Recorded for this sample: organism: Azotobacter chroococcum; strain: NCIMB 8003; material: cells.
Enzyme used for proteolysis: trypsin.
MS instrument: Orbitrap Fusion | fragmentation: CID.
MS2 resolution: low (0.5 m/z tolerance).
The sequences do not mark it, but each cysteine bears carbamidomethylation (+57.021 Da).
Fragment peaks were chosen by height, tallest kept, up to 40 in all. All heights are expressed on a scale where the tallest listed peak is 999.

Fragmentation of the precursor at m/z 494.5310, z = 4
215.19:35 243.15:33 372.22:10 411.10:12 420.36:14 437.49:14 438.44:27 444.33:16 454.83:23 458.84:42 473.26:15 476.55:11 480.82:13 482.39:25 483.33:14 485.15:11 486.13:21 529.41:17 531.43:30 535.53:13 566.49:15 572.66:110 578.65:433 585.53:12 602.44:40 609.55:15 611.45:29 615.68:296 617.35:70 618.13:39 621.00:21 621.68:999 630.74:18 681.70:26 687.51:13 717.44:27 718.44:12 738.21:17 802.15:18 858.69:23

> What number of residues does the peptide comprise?
Residue count: 18.

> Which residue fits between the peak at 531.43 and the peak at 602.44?
The two peaks differ by 71.01; this matches alanine (A), residue mass 71.04.

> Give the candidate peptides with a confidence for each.
IEEELKGKAPYDASALLK (0.99)

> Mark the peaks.
215.19: a2, 531.43: y5, 572.66: b16(3+) or y16-H2O(3+), 578.65: y16(3+), 602.44: y6, 615.68: y17-H2O(3+) or y17-NH3(3+), 617.35: y12(2+), 621.68: y17(3+), 681.70: y13(2+), 717.44: y7, 718.44: y7 iso1

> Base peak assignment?
m/z 621.68: y17(3+), the last 17 residues (EEELKGKAPYDASALLK), charge 3+.

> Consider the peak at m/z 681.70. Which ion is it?
m/z 681.70 is labelled y13(2+), which refers to the last 13 residues (KGKAPYDASALLK), charge 2+.

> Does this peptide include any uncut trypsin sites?
The peptide has 2, after K6 and K8.